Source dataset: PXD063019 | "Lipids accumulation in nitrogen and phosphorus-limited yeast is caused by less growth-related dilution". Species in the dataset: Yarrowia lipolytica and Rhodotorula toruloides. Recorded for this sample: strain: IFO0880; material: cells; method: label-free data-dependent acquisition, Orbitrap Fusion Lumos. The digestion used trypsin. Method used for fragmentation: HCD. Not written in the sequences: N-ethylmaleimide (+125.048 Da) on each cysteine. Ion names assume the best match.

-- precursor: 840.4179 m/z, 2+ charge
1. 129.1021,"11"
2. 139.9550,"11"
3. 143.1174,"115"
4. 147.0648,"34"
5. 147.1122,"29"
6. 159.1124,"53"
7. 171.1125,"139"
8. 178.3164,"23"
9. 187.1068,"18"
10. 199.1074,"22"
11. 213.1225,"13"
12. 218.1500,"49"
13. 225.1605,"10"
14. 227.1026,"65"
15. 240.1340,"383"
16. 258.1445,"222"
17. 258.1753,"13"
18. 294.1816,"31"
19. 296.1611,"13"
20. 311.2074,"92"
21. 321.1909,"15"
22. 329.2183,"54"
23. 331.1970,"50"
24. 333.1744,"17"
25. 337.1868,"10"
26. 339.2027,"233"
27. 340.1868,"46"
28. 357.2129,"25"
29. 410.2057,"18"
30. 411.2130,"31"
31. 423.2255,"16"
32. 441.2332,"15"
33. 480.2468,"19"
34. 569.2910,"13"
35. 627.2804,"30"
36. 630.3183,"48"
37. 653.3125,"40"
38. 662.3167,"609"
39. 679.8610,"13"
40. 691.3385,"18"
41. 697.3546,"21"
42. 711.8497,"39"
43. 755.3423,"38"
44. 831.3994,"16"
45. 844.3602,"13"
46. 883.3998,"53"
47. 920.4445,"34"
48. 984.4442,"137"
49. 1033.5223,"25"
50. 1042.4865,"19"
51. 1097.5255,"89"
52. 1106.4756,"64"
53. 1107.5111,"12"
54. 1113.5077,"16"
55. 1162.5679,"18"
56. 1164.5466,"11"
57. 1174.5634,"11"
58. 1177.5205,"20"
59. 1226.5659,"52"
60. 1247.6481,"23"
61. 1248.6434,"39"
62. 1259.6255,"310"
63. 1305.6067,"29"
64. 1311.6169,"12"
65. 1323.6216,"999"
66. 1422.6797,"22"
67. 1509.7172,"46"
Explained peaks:
129.10 → y1-H2O
143.12 → a2
147.11 → y1
159.11 → int(VS-CO)
171.11 → b2
187.11 → int(VS)
199.11 → int(PE-CO)
218.15 → y2
227.10 → int(PE)
240.13 → b3-H2O
258.14 → b3
329.22 → a4
333.17 → y3
339.20 → b4-H2O
340.19 → int(PEL)
357.21 → b4
441.23 → int(PELT)
480.25 → y4
569.29 → int(PELTQ)
627.28 → y5
630.32 → y11-CH4SO^2+
653.31 → y11-H2O^2+
662.32 → y11^2+
691.34 → y6-CH4SO
697.35 → int(PELTQQ)
711.85 → y12^2+
755.34 → y6
883.40 → y7
920.44 → y8-CH4SO
984.44 → y8
1097.53 → y9
1162.57 → y10-CH4SO
1226.57 → y10
1259.63 → y11-CH4SO
1305.61 → y11-H2O
1323.62 → y11
1422.68 → y12
1509.72 → y13
Leading candidate: AVSVPELTQQM(+15.99)FDAK (0.99)
PTMs: oxidation on M11
Precursor mass error: -1.4 ppm
Cleavages seen: 13 of 14
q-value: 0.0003
Observed mass: 1678.821 Da
Stretches of unproven order: A1-V2